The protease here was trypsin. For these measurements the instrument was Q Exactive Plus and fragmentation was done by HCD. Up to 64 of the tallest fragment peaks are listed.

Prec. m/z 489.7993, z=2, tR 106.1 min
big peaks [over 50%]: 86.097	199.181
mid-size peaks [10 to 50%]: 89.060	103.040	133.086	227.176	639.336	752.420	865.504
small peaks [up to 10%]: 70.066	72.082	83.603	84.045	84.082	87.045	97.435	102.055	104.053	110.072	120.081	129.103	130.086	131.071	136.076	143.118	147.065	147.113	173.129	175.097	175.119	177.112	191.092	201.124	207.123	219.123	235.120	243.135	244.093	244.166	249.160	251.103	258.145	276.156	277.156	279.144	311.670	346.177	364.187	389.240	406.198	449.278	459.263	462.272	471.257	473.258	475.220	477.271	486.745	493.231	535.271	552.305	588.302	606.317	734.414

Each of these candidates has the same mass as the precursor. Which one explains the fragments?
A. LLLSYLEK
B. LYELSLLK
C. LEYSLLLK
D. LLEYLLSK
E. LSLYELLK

The answer is A, LLLSYLEK. Matched ions (b and y): 8 for A, 5 for B, 6 for C, 4 for D and 5 for E.

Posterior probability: 99%
Peak labels: [(84.045, "E-H2O immonium"), (84.082, "K-NH3 immonium"), (86.097, "L/I immonium"), (102.055, "E immonium"), (129.103, "y(1)-H2O+"), (130.086, "y(1)-NH3+"), (136.076, "Y immonium"), (147.113, "y(1)+"), (173.129, "int(LS-CO)"), (199.181, "a(2)+"), (201.124, "int(LS)"), (227.176, "b(2)+"), (243.135, "int(LE)"), (249.160, "int(YL-CO)"), (251.103, "int(SY)"), (258.145, "y(2)-H2O+"), (276.156, "y(2)+"), (277.156, "int(YL)"), (346.177, "int(LSY-H2O)"), (364.187, "int(LSY)"), (389.240, "y(3)+"), (406.198, "int(YLE)"), (477.271, "int(LLSY)"), (493.231, "int(SYLE)"), (552.305, "y(4)+"), (639.336, "y(5)+"), (734.414, "y(6)-H2O+"), (752.420, "y(6)+"), (865.504, "y(7)+")]